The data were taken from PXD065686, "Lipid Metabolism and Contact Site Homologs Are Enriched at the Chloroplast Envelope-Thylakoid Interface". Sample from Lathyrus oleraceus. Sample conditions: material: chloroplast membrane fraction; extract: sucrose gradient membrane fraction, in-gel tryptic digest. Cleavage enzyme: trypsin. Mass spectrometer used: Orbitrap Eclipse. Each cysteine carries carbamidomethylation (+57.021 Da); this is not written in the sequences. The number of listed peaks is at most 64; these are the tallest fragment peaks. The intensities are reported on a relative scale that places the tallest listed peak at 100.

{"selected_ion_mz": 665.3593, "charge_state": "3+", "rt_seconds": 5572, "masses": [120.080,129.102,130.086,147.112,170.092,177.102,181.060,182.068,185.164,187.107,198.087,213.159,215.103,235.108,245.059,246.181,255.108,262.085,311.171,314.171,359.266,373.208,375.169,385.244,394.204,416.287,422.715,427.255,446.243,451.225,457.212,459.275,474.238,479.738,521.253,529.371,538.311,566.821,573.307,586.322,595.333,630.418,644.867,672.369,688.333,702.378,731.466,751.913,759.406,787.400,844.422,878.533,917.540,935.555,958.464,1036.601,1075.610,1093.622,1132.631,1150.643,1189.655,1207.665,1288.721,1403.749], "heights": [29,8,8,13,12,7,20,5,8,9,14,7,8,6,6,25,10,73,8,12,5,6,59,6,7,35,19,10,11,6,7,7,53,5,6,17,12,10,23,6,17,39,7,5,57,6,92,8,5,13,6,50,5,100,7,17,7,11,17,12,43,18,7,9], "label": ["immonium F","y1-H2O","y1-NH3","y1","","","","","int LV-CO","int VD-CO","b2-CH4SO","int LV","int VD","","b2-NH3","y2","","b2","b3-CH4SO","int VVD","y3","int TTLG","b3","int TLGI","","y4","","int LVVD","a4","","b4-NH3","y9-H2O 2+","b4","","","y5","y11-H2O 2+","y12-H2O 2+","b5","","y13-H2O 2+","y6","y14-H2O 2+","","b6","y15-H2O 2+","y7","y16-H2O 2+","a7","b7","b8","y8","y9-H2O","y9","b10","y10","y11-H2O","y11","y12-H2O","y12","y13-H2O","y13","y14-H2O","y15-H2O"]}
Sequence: NM[+15.9949]LVVDVGGGTGFTTLGIVK (99%)
Mods: oxidation on M2
Elemental formula: C88H148N22O28S
Share of listed intensity explained: 90%
Cleavages seen: 18 of 19
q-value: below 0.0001
Protein's organism: Pisum sativum
Precursor neutral mass: 1993.056 Da
Residues the ladder does not order: N1-M2